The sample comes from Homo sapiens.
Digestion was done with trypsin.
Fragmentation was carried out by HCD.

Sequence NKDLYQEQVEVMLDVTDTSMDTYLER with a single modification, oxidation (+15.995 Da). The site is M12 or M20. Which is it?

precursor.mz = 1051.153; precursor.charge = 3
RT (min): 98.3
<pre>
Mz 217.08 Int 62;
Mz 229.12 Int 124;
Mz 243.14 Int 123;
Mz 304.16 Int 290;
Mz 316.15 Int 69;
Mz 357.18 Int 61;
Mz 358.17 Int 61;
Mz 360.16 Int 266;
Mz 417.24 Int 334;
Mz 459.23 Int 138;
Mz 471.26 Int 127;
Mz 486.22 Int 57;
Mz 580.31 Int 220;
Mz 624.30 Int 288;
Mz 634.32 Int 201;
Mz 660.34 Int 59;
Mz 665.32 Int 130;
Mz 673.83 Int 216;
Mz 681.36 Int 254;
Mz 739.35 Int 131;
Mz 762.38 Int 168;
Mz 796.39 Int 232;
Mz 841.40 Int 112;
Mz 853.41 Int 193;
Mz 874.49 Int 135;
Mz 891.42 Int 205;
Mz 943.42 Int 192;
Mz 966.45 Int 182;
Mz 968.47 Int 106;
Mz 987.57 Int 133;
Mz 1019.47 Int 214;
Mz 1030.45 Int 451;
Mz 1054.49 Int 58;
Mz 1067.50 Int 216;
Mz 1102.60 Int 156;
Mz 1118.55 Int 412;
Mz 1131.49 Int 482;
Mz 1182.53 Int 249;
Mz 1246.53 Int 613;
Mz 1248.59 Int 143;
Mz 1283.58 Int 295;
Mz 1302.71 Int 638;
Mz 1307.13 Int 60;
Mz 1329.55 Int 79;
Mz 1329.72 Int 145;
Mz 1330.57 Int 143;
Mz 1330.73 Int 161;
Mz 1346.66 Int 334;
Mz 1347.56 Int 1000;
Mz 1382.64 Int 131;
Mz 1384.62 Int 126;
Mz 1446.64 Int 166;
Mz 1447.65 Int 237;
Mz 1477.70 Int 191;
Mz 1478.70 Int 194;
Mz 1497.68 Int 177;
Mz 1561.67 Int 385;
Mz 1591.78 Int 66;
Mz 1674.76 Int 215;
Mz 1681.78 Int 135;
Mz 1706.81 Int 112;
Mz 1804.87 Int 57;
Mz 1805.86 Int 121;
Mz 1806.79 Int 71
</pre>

The residue carrying it is M20: NKDLYQEQVEVMLDVTDTSM[+15.9949]DTYLER. The modification must be on M20, not on M12, to fit y9 at 1131.49, y10 at 1246.53 and y11 at 1347.56.

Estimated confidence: 99%
Annotated peaks:
y11: 1347.56
y10: 1246.53
y9: 1131.49
y8: 1030.45
b9: 1118.55
y13: 1561.67
y3: 417.24
b11: 1346.66
y11-CH4SO: 1283.58
y2: 304.16
b10++: 624.30
int EVM: 360.16
y5: 681.36
y10-CH4SO: 1182.53
y12 isotope: 1447.65
y6: 796.39
y4: 580.31
y9-CH4SO: 1067.50
b11++: 673.83
y14: 1674.76
b8: 1019.47
b7: 891.42
b5: 634.32
b12 isotope: 1478.70
b14++: 853.41
y7: 943.42
b12: 1477.70
y8-CH4SO: 966.45
b6: 762.38
y12: 1446.64
int VEVM: 459.23
b12++: 739.35
y12-CH4SO: 1382.64
b11-NH3++: 665.32
b4: 471.26
int DL: 229.12
b2: 243.14
b15 isotope: 1805.86
y11-H2O: 1329.55
int DVT: 316.15
int TD: 217.08
int EQV: 357.18
b3: 358.17
b15: 1804.87
int EQVE: 486.22